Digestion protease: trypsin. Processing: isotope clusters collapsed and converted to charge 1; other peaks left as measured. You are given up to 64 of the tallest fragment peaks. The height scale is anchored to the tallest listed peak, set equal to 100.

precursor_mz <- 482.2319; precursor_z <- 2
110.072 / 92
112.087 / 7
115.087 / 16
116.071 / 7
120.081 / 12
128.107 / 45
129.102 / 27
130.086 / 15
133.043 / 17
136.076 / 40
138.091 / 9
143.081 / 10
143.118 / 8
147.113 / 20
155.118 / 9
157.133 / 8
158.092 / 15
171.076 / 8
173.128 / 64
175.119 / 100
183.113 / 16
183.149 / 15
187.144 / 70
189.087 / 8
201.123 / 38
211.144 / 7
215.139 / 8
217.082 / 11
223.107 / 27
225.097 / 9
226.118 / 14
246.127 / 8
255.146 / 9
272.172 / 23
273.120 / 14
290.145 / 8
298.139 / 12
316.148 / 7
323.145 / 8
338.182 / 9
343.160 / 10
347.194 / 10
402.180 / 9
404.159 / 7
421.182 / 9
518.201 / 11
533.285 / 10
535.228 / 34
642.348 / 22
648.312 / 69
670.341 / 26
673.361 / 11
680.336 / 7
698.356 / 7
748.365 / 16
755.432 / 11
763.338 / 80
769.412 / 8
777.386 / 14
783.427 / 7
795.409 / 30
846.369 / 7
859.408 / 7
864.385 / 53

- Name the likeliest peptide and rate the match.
  VTDLNMDR
Match confidence: 99%

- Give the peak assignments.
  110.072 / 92 none
112.087 / 7 imm. R-NH3
115.087 / 16 none
116.071 / 7 none
120.081 / 12 none
128.107 / 45 none
129.102 / 27 none
130.086 / 15 none
133.043 / 17 none
136.076 / 40 none
138.091 / 9 none
143.081 / 10 none
143.118 / 8 none
147.113 / 20 none
155.118 / 9 none
157.133 / 8 none
158.092 / 15 y1-NH3
171.076 / 8 none
173.128 / 64 a2
175.119 / 100 y1
183.113 / 16 b2-H2O
183.149 / 15 none
187.144 / 70 none
189.087 / 8 internal TD-CO
201.123 / 38 b2
211.144 / 7 none
215.139 / 8 none
217.082 / 11 internal TD
223.107 / 27 none
225.097 / 9 none
226.118 / 14 none
246.127 / 8 none
255.146 / 9 none
272.172 / 23 none
273.120 / 14 y2-NH3
290.145 / 8 y2
298.139 / 12 b3-H2O
316.148 / 7 b3
323.145 / 8 none
338.182 / 9 none
343.160 / 10 internal DLN
347.194 / 10 none
402.180 / 9 none
404.159 / 7 y3-NH3
421.182 / 9 y3
518.201 / 11 y4-NH3
533.285 / 10 none
535.228 / 34 y4
642.348 / 22 none
648.312 / 69 y5
670.341 / 26 none
673.361 / 11 none
680.336 / 7 none
698.356 / 7 none
748.365 / 16 none
755.432 / 11 none
763.338 / 80 y6
769.412 / 8 none
777.386 / 14 none
783.427 / 7 none
795.409 / 30 none
846.369 / 7 y7-H2O
859.408 / 7 none
864.385 / 53 y7

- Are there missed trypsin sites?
  The peptide contains none.

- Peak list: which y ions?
  y1, y2, y3, y4, y5, y6 and y7.

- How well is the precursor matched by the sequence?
  Using the theoretical m/z of 482.2318, one obtains an error of +0.1 ppm.

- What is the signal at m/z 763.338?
  mz=763.338; ion=y6; description=the last 6 residues (DLNMDR), charge 1+